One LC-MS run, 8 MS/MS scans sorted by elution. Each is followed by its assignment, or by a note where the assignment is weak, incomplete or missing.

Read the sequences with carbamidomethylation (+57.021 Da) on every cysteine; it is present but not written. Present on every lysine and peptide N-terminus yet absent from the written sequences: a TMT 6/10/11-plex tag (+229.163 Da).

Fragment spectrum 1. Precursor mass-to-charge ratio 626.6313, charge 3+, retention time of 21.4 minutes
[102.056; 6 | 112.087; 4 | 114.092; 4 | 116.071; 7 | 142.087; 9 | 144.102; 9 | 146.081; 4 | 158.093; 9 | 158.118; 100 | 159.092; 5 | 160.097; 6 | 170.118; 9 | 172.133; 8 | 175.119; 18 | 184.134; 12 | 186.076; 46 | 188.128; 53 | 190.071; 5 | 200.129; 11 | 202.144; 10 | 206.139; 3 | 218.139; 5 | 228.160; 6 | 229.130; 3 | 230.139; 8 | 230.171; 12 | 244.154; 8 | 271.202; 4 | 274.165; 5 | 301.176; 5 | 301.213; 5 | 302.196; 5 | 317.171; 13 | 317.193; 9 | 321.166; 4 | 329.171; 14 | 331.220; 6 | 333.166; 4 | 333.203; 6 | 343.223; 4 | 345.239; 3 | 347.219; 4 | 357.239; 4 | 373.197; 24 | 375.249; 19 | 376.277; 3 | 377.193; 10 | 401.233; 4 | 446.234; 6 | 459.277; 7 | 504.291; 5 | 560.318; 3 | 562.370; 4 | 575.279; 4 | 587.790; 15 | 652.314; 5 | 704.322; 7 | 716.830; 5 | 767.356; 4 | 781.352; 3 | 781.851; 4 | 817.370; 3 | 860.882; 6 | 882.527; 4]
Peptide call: TEDEEETPLHIAAR with a calcium ion in place of two protons (+37.947 Da) (unlocalised)
Confidence in the match: 30%
Fragment matches:
[102.056; 6 [E immonium] | 112.087; 4 [R-NH3 immonium] | 114.092; 4 [?] | 116.071; 7 [?] | 142.087; 9 [?] | 144.102; 9 [?] | 146.081; 4 [?] | 158.093; 9 [y1-NH3+] | 158.118; 100 [?] | 159.092; 5 [?] | 160.097; 6 [?] | 170.118; 9 [?] | 172.133; 8 [?] | 175.119; 18 [y1+] | 184.134; 12 [?] | 186.076; 46 [?] | 188.128; 53 [?] | 190.071; 5 [?] | 200.129; 11 [?] | 202.144; 10 [?] | 206.139; 3 [?] | 218.139; 5 [?] | 228.160; 6 [?] | 229.130; 3 [y2-NH3+] | 230.139; 8 [?] | 230.171; 12 [cleaved tag] | 244.154; 8 [?] | 271.202; 4 [?] | 274.165; 5 [?] | 301.176; 5 [?] | 301.213; 5 [?] | 302.196; 5 [?] | 317.171; 13 [?] | 317.193; 9 [y3+] | 321.166; 4 [?] | 329.171; 14 [?] | 331.220; 6 [b1+] | 333.166; 4 [?] | 333.203; 6 [?] | 343.223; 4 [?] | 345.239; 3 [?] | 347.219; 4 [?] | 357.239; 4 [?] | 373.197; 24 [?] | 375.249; 19 [?] | 376.277; 3 [?] | 377.193; 10 [?] | 401.233; 4 [?] | 446.234; 6 [?] | 459.277; 7 [?] | 504.291; 5 [y9++] | 560.318; 3 [?] | 562.370; 4 [?] | 575.279; 4 [b3+] | 587.790; 15 [y10++] | 652.314; 5 [y11++] | 704.322; 7 [b4+] | 716.830; 5 [?] | 767.356; 4 [?] | 781.352; 3 [b11++] | 781.851; 4 [b11++ isotope] | 817.370; 3 [?] | 860.882; 6 [?] | 882.527; 4 [?]]

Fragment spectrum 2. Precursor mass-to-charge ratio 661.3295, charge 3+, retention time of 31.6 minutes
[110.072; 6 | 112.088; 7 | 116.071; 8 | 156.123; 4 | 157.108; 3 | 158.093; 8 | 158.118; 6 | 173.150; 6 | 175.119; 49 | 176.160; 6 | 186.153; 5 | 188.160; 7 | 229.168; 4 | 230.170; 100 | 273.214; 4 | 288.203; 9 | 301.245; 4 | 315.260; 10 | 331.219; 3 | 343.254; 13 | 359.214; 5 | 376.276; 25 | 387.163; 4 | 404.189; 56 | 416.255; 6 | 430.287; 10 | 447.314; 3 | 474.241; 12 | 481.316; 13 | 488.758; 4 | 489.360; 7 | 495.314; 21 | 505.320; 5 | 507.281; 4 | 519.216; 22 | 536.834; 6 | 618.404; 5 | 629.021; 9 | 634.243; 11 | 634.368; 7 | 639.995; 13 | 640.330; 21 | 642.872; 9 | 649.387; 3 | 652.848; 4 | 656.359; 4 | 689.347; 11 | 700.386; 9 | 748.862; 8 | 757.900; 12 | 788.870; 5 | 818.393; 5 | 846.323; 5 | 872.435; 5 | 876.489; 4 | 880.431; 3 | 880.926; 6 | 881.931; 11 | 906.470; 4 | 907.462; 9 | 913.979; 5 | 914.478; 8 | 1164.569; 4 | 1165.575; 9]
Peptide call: LSW[Oxidation]KM[Oxidation]PDDDGGDR
Confidence in the match: 90%
Intensity explained: 52%
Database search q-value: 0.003
Protein: Titin (Ttn, A2ASS6)
Organism: Mus musculus
Fragment matches:
[110.072; 6 [?] | 112.088; 7 [R-NH3 immonium] | 116.071; 8 [?] | 156.123; 4 [?] | 157.108; 3 [y1-H2O+] | 158.093; 8 [y1-NH3+] | 158.118; 6 [?] | 173.150; 6 [?] | 175.119; 49 [y1+] | 176.160; 6 [?] | 186.153; 5 [?] | 188.160; 7 [?] | 229.168; 4 [?] | 230.170; 100 [cleaved tag] | 273.214; 4 [?] | 288.203; 9 [?] | 301.245; 4 [?] | 315.260; 10 [a1+] | 331.219; 3 [?] | 343.254; 13 [b1+] | 359.214; 5 [?] | 376.276; 25 [?] | 387.163; 4 [y4-NH3+] | 404.189; 56 [y4+] | 416.255; 6 [?] | 430.287; 10 [b2+] | 447.314; 3 [?] | 474.241; 12 [?] | 481.316; 13 [?] | 488.758; 4 [?] | 489.360; 7 [?] | 495.314; 21 [b4++] | 505.320; 5 [?] | 507.281; 4 [?] | 519.216; 22 [y5+] | 536.834; 6 [?] | 618.404; 5 [?] | 629.021; 9 [?] | 634.243; 11 [y6+] | 634.368; 7 [?] | 639.995; 13 [prec-CH4SO+++] | 640.330; 21 [prec-CH4SO+++ isotope] | 642.872; 9 [?] | 649.387; 3 [?] | 652.848; 4 [?] | 656.359; 4 [?] | 689.347; 11 [?] | 700.386; 9 [?] | 748.862; 8 [?] | 757.900; 12 [?] | 788.870; 5 [?] | 818.393; 5 [?] | 846.323; 5 [y8+] | 872.435; 5 [?] | 876.489; 4 [?] | 880.431; 3 [?] | 880.926; 6 [?] | 881.931; 11 [?] | 906.470; 4 [?] | 907.462; 9 [?] | 913.979; 5 [?] | 914.478; 8 [?] | 1164.569; 4 [?] | 1165.575; 9 [?]]

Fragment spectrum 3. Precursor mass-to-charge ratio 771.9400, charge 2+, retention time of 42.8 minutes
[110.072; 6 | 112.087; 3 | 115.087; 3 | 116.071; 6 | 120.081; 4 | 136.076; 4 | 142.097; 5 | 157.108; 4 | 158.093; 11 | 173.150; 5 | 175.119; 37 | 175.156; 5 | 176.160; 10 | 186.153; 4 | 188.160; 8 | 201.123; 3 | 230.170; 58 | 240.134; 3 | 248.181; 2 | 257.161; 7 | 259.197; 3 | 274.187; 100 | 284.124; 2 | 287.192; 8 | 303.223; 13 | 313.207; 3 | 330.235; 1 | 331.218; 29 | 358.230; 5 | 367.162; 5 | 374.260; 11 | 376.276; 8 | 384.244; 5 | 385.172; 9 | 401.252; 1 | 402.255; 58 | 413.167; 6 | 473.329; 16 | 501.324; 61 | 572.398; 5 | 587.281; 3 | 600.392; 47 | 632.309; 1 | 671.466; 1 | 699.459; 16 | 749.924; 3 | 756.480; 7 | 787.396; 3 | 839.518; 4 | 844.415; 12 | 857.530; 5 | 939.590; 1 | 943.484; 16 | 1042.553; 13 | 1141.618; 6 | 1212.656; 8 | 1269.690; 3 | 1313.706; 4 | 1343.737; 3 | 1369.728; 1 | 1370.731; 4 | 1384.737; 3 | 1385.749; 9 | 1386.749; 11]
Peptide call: TAVVVGTVTD[Dehydrated]DVR
Confidence in the match: 40%
Other possibilities: TAVVVGTVTDD[Dehydrated]VR (40%); TAVVVGTVT[Dehydrated]DDVR (10%)
Protein: Large ribosomal subunit protein eL18 (Rpl18, P35980)
Organism: Mus musculus
Fragment matches (top candidate):
[110.072; 6 [?] | 112.087; 3 [R-NH3 immonium] | 115.087; 3 [?] | 116.071; 6 [?] | 120.081; 4 [?] | 136.076; 4 [?] | 142.097; 5 [?] | 157.108; 4 [y1-H2O+] | 158.093; 11 [y1-NH3+] | 173.150; 5 [?] | 175.119; 37 [y1+] | 175.156; 5 [?] | 176.160; 10 [?] | 186.153; 4 [?] | 188.160; 8 [?] | 201.123; 3 [TV internal] | 230.170; 58 [cleaved tag] | 240.134; 3 [?] | 248.181; 2 [?] | 257.161; 7 [y2-NH3+] | 259.197; 3 [?] | 274.187; 100 [y2+] | 284.124; 2 [?] | 287.192; 8 [?] | 303.223; 13 [a1+] | 313.207; 3 [?] | 330.235; 1 [?] | 331.218; 29 [b1+] | 358.230; 5 [?] | 367.162; 5 [?] | 374.260; 11 [a2+] | 376.276; 8 [?] | 384.244; 5 [b2-H2O+] | 385.172; 9 [?] | 401.252; 1 [?] | 402.255; 58 [b2+] | 413.167; 6 [VTD[Dehydrated]D internal] | 473.329; 16 [a3+] | 501.324; 61 [b3+] | 572.398; 5 [a4+] | 587.281; 3 [y5+] | 600.392; 47 [b4+] | 632.309; 1 [?] | 671.466; 1 [a5+] | 699.459; 16 [b5+] | 749.924; 3 [?] | 756.480; 7 [b6+] | 787.396; 3 [y7+] | 839.518; 4 [b7-H2O+] | 844.415; 12 [y8+] | 857.530; 5 [b7+] | 939.590; 1 [?] | 943.484; 16 [y9+] | 1042.553; 13 [y10+] | 1141.618; 6 [y11+] | 1212.656; 8 [y12+] | 1269.690; 3 [b11+] | 1313.706; 4 [?] | 1343.737; 3 [?] | 1369.728; 1 [?] | 1370.731; 4 [?] | 1384.737; 3 [?] | 1385.749; 9 [?] | 1386.749; 11 [?]]

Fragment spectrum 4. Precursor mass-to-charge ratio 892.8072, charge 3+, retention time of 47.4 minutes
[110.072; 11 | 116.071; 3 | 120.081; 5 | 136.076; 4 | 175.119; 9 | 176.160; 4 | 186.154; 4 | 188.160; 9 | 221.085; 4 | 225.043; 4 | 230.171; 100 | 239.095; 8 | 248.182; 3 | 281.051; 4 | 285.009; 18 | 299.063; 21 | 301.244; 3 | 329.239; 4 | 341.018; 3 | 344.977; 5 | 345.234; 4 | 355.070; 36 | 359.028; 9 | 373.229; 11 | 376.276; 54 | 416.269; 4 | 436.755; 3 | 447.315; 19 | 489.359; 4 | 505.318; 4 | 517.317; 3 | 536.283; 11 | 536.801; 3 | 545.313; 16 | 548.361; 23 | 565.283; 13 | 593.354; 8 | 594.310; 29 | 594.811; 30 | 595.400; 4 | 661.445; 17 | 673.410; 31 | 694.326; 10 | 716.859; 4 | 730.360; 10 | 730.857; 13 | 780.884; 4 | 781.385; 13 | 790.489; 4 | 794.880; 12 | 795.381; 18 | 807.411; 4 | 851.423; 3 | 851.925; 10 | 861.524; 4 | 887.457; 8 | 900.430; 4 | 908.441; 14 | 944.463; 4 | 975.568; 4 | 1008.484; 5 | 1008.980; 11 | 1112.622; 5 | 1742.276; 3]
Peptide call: E[Methyl]LTERAEDE[Methyl]EEINAELTAK
Confidence in the match: 40%
Other possibilities: E[Methyl]LTERAEDEE[Methyl]EINAELTAK (40%)
Protein: Myosin-4 (Myh4, Q5SX39)
Organism: Mus musculus
Fragment matches (top candidate):
[110.072; 11 [?] | 116.071; 3 [?] | 120.081; 5 [?] | 136.076; 4 [?] | 175.119; 9 [?] | 176.160; 4 [?] | 186.154; 4 [?] | 188.160; 9 [?] | 221.085; 4 [?] | 225.043; 4 [?] | 230.171; 100 [cleaved tag] | 239.095; 8 [?] | 248.182; 3 [?] | 281.051; 4 [?] | 285.009; 18 [?] | 299.063; 21 [?] | 301.244; 3 [?] | 329.239; 4 [?] | 341.018; 3 [?] | 344.977; 5 [?] | 345.234; 4 [a1+] | 355.070; 36 [?] | 359.028; 9 [?] | 373.229; 11 [b1+] | 376.276; 54 [y1+] | 416.269; 4 [?] | 436.755; 3 [b5++] | 447.315; 19 [y2+] | 489.359; 4 [?] | 505.318; 4 [?] | 517.317; 3 [?] | 536.283; 11 [?] | 536.801; 3 [b7++] | 545.313; 16 [?] | 548.361; 23 [y3+] | 565.283; 13 [?] | 593.354; 8 [?] | 594.310; 29 [b8++] | 594.811; 30 [b8++ isotope] | 595.400; 4 [?] | 661.445; 17 [y4+] | 673.410; 31 [?] | 694.326; 10 [?] | 716.859; 4 [?] | 730.360; 10 [b10++] | 730.857; 13 [b10++ isotope] | 780.884; 4 [?] | 781.385; 13 [?] | 790.489; 4 [y5+] | 794.880; 12 [b11++] | 795.381; 18 [b11++ isotope] | 807.411; 4 [?] | 851.423; 3 [b12++] | 851.925; 10 [?] | 861.524; 4 [y6+] | 887.457; 8 [?] | 900.430; 4 [?] | 908.441; 14 [b13++] | 944.463; 4 [?] | 975.568; 4 [y7+] | 1008.484; 5 [b15++] | 1008.980; 11 [b15++ isotope] | 1112.622; 5 [?] | 1742.276; 3 [?]]

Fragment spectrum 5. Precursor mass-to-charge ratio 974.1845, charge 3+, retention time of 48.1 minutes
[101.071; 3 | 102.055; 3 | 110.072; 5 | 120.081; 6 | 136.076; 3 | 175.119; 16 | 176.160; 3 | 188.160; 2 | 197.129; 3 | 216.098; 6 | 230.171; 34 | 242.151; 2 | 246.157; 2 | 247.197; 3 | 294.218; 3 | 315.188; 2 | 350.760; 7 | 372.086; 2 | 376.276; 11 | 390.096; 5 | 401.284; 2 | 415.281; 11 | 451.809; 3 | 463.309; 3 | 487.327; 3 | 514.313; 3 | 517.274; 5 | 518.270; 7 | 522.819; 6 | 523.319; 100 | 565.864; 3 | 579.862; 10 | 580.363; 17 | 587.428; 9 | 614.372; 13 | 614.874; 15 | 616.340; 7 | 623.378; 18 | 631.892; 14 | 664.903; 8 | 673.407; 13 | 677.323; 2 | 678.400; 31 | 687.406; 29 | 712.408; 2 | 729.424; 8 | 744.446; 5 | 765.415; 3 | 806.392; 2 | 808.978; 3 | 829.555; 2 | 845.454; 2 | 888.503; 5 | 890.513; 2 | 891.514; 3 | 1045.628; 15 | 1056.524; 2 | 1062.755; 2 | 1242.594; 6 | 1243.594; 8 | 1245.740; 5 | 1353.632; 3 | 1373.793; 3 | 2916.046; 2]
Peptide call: KLETDISQIQGEM[Oxidation]EDIVQE[Methyl]AR
Confidence in the match: 85%
Intensity explained: 70%
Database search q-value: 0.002
Fragment matches:
[101.071; 3 [Q immonium] | 102.055; 3 [E immonium] | 110.072; 5 [?] | 120.081; 6 [?] | 136.076; 3 [?] | 175.119; 16 [y1+] | 176.160; 3 [?] | 188.160; 2 [?] | 197.129; 3 [?] | 216.098; 6 [SQ internal] | 230.171; 34 [cleaved tag] | 242.151; 2 [QI internal] | 246.157; 2 [y2+] | 247.197; 3 [?] | 294.218; 3 [b1++] | 315.188; 2 [?] | 350.760; 7 [b2++] | 372.086; 2 [?] | 376.276; 11 [?] | 390.096; 5 [?] | 401.284; 2 [?] | 415.281; 11 [b3++] | 451.809; 3 [?] | 463.309; 3 [?] | 487.327; 3 [?] | 514.313; 3 [b5-H2O++] | 517.274; 5 [y4+] | 518.270; 7 [?] | 522.819; 6 [?] | 523.319; 100 [b5++] | 565.864; 3 [?] | 579.862; 10 [b6++] | 580.363; 17 [?] | 587.428; 9 [b1+] | 614.372; 13 [b7-H2O++] | 614.874; 15 [b7-H2O++ isotope] | 616.340; 7 [y5+] | 623.378; 18 [b7++] | 631.892; 14 [?] | 664.903; 8 [?] | 673.407; 13 [?] | 677.323; 2 [?] | 678.400; 31 [b8-H2O++] | 687.406; 29 [b8++] | 712.408; 2 [?] | 729.424; 8 [y6+] | 744.446; 5 [?] | 765.415; 3 [?] | 806.392; 2 [?] | 808.978; 3 [?] | 829.555; 2 [b3+] | 845.454; 2 [?] | 888.503; 5 [?] | 890.513; 2 [?] | 891.514; 3 [?] | 1045.628; 15 [b5+] | 1056.524; 2 [?] | 1062.755; 2 [?] | 1242.594; 6 [y11-CH4SO+] | 1243.594; 8 [y11-CH4SO+ isotope] | 1245.740; 5 [b7+] | 1353.632; 3 [?] | 1373.793; 3 [b8+] | 2916.046; 2 [?]]

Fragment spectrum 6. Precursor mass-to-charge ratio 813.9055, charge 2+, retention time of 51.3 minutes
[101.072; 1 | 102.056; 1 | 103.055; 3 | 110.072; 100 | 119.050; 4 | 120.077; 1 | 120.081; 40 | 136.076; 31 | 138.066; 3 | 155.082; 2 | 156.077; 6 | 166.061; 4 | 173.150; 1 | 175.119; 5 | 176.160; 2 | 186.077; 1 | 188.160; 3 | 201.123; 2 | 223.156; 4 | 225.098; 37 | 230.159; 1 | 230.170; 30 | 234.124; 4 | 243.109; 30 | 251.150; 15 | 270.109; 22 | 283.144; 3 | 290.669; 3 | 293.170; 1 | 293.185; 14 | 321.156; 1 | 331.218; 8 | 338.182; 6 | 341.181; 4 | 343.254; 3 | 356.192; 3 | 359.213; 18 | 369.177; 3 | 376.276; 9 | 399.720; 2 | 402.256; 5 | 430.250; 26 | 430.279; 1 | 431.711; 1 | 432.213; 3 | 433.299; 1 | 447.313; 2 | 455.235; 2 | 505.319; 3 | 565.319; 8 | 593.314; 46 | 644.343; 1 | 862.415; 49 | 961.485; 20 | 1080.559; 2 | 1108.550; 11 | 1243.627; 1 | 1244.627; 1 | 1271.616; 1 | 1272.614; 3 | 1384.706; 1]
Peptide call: EAYPGDVFYLHS
Confidence in the match: 99%
Intensity explained: 84%
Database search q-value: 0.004
Protein: ATP synthase F(1) complex subunit alpha, mitochondrial (Atp5f1a, Q03265)
Organism: Mus musculus
Fragment matches:
[101.072; 1 [?] | 102.056; 1 [E immonium] | 103.055; 3 [?] | 110.072; 100 [H immonium] | 119.050; 4 [?] | 120.077; 1 [?] | 120.081; 40 [F immonium] | 136.076; 31 [Y immonium] | 138.066; 3 [?] | 155.082; 2 [PG internal] | 156.077; 6 [?] | 166.061; 4 [?] | 173.150; 1 [?] | 175.119; 5 [?] | 176.160; 2 [?] | 186.077; 1 [?] | 188.160; 3 [?] | 201.123; 2 [?] | 223.156; 4 [LH-CO internal] | 225.098; 37 [y2-H2O+] | 230.159; 1 [?] | 230.170; 30 [cleaved tag] | 234.124; 4 [?] | 243.109; 30 [y2+] | 251.150; 15 [LH internal] | 270.109; 22 [PGD internal] | 283.144; 3 [?] | 290.669; 3 [?] | 293.170; 1 [?] | 293.185; 14 [?] | 321.156; 1 [?] | 331.218; 8 [a1+] | 338.182; 6 [y3-H2O+] | 341.181; 4 [?] | 343.254; 3 [?] | 356.192; 3 [y3+] | 359.213; 18 [b1+] | 369.177; 3 [PGDV internal] | 376.276; 9 [?] | 399.720; 2 [?] | 402.256; 5 [a2+] | 430.250; 26 [b2+] | 430.279; 1 [?] | 431.711; 1 [y7-H2O++] | 432.213; 3 [?] | 433.299; 1 [?] | 447.313; 2 [?] | 455.235; 2 [?] | 505.319; 3 [?] | 565.319; 8 [a3+] | 593.314; 46 [b3+] | 644.343; 1 [?] | 862.415; 49 [b6+] | 961.485; 20 [b7+] | 1080.559; 2 [a8+] | 1108.550; 11 [b8+] | 1243.627; 1 [a9+] | 1244.627; 1 [a9+ isotope] | 1271.616; 1 [b9+] | 1272.614; 3 [?] | 1384.706; 1 [b10+]]

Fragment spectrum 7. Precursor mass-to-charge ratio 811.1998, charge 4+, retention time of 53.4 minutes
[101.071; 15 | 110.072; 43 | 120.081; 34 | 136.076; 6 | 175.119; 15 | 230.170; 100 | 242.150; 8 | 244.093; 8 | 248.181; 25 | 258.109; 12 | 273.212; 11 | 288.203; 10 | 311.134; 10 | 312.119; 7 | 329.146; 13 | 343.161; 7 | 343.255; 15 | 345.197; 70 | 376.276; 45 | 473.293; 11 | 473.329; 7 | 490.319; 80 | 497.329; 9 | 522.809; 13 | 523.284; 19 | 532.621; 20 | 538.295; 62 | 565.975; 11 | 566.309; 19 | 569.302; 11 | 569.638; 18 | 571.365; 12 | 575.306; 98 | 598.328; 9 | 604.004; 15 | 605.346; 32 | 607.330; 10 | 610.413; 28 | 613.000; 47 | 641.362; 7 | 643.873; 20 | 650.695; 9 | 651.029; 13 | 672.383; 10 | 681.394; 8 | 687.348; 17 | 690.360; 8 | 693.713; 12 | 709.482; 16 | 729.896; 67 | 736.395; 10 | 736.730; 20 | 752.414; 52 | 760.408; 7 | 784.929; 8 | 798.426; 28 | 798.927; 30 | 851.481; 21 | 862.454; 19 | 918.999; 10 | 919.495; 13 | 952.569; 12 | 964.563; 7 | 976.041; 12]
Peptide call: N[Deamidated]NIDKLEGDHQLIQEALVFDNK
Confidence in the match: 95%
Intensity explained: 71%
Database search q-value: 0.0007
Protein: Alpha-actinin-2 (Actn2, Q9JI91)
Organism: Mus musculus
Fragment matches:
[101.071; 15 [Q immonium] | 110.072; 43 [H immonium] | 120.081; 34 [F immonium] | 136.076; 6 [?] | 175.119; 15 [?] | 230.170; 100 [cleaved tag] | 242.150; 8 [QL internal] | 244.093; 8 [?] | 248.181; 25 [?] | 258.109; 12 [QE internal] | 273.212; 11 [?] | 288.203; 10 [?] | 311.134; 10 [QEA-H2O internal] | 312.119; 7 [?] | 329.146; 13 [QEA internal] | 343.161; 7 [NID internal] | 343.255; 15 [?] | 345.197; 70 [b1+] | 376.276; 45 [y1+] | 473.293; 11 [y2-NH3+] | 473.329; 7 [?] | 490.319; 80 [y2+] | 497.329; 9 [?] | 522.809; 13 [b5++] | 523.284; 19 [?] | 532.621; 20 [b10+++] | 538.295; 62 [?] | 565.975; 11 [?] | 566.309; 19 [?] | 569.302; 11 [?] | 569.638; 18 [?] | 571.365; 12 [?] | 575.306; 98 [b11+++] | 598.328; 9 [?] | 604.004; 15 [?] | 605.346; 32 [y3+] | 607.330; 10 [?] | 610.413; 28 [?] | 613.000; 47 [b12+++] | 641.362; 7 [?] | 643.873; 20 [b7++] | 650.695; 9 [b13+++] | 651.029; 13 [b13+++ isotope] | 672.383; 10 [b8++] | 681.394; 8 [?] | 687.348; 17 [b4+] | 690.360; 8 [?] | 693.713; 12 [?] | 709.482; 16 [?] | 729.896; 67 [b9++] | 736.395; 10 [b15+++] | 736.730; 20 [b15+++ isotope] | 752.414; 52 [y4+] | 760.408; 7 [?] | 784.929; 8 [?] | 798.426; 28 [b10++] | 798.927; 30 [b10++ isotope] | 851.481; 21 [y5+] | 862.454; 19 [b11++] | 918.999; 10 [b12++] | 919.495; 13 [b12++ isotope] | 952.569; 12 [?] | 964.563; 7 [y6+] | 976.041; 12 [?]]

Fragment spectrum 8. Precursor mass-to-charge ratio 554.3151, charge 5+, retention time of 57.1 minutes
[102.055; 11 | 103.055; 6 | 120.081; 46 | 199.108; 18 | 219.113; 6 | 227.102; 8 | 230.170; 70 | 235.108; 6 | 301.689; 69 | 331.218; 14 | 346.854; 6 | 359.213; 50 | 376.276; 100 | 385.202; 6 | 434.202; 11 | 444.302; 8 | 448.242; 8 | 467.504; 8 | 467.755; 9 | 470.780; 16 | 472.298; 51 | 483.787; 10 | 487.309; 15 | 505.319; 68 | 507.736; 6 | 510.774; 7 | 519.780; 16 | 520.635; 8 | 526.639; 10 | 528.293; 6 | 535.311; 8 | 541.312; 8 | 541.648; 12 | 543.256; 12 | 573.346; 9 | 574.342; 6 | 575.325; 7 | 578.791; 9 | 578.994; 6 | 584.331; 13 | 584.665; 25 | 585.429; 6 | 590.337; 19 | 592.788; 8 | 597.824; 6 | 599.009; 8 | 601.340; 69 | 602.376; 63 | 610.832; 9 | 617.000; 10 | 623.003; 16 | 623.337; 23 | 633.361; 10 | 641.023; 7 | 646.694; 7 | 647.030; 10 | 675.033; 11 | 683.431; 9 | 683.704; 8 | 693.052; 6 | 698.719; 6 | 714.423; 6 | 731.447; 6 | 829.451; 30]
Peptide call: EIELDFAVPLKDVTVPEK plus a calcium ion in place of two protons (+37.947 Da), site not determined
Confidence in the match: 90%
Protein: Titin (Ttn, A2ASS6)
Organism: Mus musculus
Fragment matches:
[102.055; 11 [E immonium] | 103.055; 6 [?] | 120.081; 46 [F immonium] | 199.108; 18 [PE-CO internal] | 219.113; 6 [FA internal] | 227.102; 8 [PE internal] | 230.170; 70 [cleaved tag] | 235.108; 6 [?] | 301.689; 69 [y3++] | 331.218; 14 [a1+] | 346.854; 6 [?] | 359.213; 50 [b1+] | 376.276; 100 [y1+] | 385.202; 6 [?] | 434.202; 11 [?] | 444.302; 8 [a2+] | 448.242; 8 [?] | 467.504; 8 [?] | 467.755; 9 [?] | 470.780; 16 [?] | 472.298; 51 [b2+] | 483.787; 10 [?] | 487.309; 15 [y2-H2O+] | 505.319; 68 [y2+] | 507.736; 6 [?] | 510.774; 7 [?] | 519.780; 16 [?] | 520.635; 8 [?] | 526.639; 10 [?] | 528.293; 6 [?] | 535.311; 8 [?] | 541.312; 8 [y10+++] | 541.648; 12 [y10+++ isotope] | 543.256; 12 [?] | 573.346; 9 [a3+] | 574.342; 6 [?] | 575.325; 7 [?] | 578.791; 9 [?] | 578.994; 6 [?] | 584.331; 13 [?] | 584.665; 25 [?] | 585.429; 6 [?] | 590.337; 19 [?] | 592.788; 8 [?] | 597.824; 6 [?] | 599.009; 8 [?] | 601.340; 69 [b3+] | 602.376; 63 [y3+] | 610.832; 9 [?] | 617.000; 10 [?] | 623.003; 16 [?] | 623.337; 23 [?] | 633.361; 10 [?] | 641.023; 7 [?] | 646.694; 7 [?] | 647.030; 10 [?] | 675.033; 11 [?] | 683.431; 9 [y4-H2O+] | 683.704; 8 [?] | 693.052; 6 [?] | 698.719; 6 [?] | 714.423; 6 [b4+] | 731.447; 6 [?] | 829.451; 30 [b5+]]

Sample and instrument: The sample originates from Mus musculus. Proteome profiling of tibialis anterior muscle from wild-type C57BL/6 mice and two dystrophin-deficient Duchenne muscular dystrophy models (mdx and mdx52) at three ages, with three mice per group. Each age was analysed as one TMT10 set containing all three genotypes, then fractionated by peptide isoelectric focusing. Recorded for this sample: strain: C57BL/6 background; material: tibialis anterior muscle; health: mixed: healthy and Duchenne muscular dystrophy models; time: 80 weeks of age; multiplexed genotypes: wild type, mdx, mdx52 (3 mice each); fraction: IEF fraction 29. Proteins were digested with trypsin. Acquisition: HCD on Q Exactive.